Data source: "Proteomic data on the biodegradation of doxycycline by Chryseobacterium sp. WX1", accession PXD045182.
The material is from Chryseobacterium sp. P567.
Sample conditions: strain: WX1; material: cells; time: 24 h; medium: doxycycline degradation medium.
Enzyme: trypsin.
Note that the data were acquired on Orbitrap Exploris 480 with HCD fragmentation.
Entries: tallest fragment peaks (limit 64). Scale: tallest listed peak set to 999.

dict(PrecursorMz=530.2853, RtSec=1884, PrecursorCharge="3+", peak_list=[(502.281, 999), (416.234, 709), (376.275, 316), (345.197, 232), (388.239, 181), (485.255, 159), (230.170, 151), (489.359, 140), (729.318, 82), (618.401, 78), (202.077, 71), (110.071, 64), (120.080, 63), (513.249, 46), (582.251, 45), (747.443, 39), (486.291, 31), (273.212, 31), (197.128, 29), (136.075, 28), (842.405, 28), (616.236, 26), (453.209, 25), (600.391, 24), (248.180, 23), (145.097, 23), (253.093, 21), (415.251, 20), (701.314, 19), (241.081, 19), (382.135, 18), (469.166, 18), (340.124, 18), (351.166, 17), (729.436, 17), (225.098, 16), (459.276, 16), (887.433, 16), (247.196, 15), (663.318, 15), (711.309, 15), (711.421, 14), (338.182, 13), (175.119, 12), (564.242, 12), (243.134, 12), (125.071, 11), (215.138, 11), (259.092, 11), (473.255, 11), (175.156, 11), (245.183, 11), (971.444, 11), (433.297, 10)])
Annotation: Imm-H at 110.07, Imm-F at 120.08, intact tag at 230.17, y2++ at 245.18, b3 at 338.18, int SHD at 340.12, y1 at 376.28, int HDE at 382.14, b4 at 453.21, int SHDE at 469.17, y2 at 489.36, b5-H2O at 564.24, b5 at 582.25, y3-H2O at 600.39, y3 at 618.40, b6-H2O at 711.31, b6 at 729.32, y4-H2O at 729.44, y4 at 747.44, b7 at 842.41, b8 at 971.44
Peptide: ISHDEFLEELK[TMT6plex] (99%)
Modified residues: a TMT 6/10/11-plex tag on K11 | Molecular formula: C69[13C]4H114N15[15N]O23 | Theoretical neutral mass: 1587.8347 Da | Explained intensity: 29% | Measured neutral mass: 1587.834 Da